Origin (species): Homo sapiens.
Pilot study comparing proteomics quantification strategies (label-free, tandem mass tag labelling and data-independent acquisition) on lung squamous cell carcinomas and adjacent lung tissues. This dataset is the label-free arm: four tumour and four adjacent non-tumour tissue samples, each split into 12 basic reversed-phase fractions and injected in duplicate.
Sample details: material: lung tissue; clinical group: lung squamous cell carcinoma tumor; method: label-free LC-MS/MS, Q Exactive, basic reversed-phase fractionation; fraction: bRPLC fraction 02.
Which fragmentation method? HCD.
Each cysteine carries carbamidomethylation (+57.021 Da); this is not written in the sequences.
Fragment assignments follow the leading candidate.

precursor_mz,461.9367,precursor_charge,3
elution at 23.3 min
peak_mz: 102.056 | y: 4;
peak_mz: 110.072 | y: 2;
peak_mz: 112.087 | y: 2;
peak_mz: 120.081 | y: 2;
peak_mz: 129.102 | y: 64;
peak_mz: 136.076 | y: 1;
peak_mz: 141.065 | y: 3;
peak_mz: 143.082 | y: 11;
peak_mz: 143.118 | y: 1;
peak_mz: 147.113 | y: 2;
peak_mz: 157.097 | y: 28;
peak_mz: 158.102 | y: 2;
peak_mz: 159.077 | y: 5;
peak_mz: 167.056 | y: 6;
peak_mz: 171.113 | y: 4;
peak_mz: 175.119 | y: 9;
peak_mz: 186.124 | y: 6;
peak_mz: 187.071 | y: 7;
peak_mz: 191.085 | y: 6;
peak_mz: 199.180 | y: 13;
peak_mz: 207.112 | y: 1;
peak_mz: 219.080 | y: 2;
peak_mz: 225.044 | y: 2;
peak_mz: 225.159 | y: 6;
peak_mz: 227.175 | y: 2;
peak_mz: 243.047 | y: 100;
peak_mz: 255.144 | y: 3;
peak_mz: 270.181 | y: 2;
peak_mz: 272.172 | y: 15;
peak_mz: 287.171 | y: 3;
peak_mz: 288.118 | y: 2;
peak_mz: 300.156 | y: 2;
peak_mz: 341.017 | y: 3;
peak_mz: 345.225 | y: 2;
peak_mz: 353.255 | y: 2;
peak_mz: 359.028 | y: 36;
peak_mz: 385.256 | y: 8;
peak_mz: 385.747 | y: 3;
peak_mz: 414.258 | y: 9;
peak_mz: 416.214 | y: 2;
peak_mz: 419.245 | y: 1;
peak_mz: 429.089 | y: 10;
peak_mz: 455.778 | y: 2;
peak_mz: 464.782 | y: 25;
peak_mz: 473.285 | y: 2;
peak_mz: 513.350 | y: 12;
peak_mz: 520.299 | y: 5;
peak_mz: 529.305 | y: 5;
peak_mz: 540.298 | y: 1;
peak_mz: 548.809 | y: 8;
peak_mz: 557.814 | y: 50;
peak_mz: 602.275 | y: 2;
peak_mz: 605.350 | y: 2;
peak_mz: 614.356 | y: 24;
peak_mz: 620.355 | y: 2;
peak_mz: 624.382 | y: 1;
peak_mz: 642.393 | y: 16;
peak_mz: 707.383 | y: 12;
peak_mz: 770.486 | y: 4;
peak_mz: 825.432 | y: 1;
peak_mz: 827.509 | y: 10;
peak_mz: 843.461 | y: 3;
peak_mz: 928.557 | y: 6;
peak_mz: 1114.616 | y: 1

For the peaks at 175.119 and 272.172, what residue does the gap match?
The spacing of 97.053 matches proline (P), whose residue mass is 97.053.

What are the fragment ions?
175.119 [y1 +R] | 272.172 [y2 +P] | 385.256 [y3 +L] | 513.350 [y4 +K] | 642.393 [y5 +E] | 770.486 [y6 +K] | 385.747 [y6++] | 827.509 [y7 +G] | 414.258 [y7++] | 928.557 [y8 +T] | 464.782 [y8++] | 529.305 [y9++ +E] | 1114.616 [y10 +G] | 557.814 [y10++] | 614.356 [y11++ +L] | 157.097 [b1 +[Carbamyl]-L] | 270.181 [b2 +L] | 605.350 [b11++] | 255.144 [y2-NH3] | 624.382 [y5-H2O] | 455.778 [y8-H2O++] | 520.299 [y9-H2O++] | 548.809 [y10-H2O++] | 129.102 [a1] | 141.065 [int TG-H2O] | 143.118 [int LG-CO] | 159.077 [int TG] | 171.113 [int LG] | 186.124 [int GK] | 187.071 [int GE] | 287.171 [int TGK] | 288.118 [int GET] | 300.156 [int LGE] | 416.214 [int ETGK] | 102.056 [Imm-E] | 112.087 [Imm-R-NH3] | 158.102 [b1 isotope]

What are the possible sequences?
[Carbamyl]-LLGETGKEKLPR
Posterior probability: 99%

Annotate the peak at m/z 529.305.
m/z 529.305 is identified as y9++, representing the last 9 residues (ETGKEKLPR), charge 2+.

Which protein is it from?
Small ribosomal subunit protein uS17 (RPS11, P62280), residues 24 to 35.

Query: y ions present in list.
y1, y2, y3, y4, y5, y6, y7, y8, y9, y10 and y11.

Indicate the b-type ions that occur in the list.
b1, b2 and b11.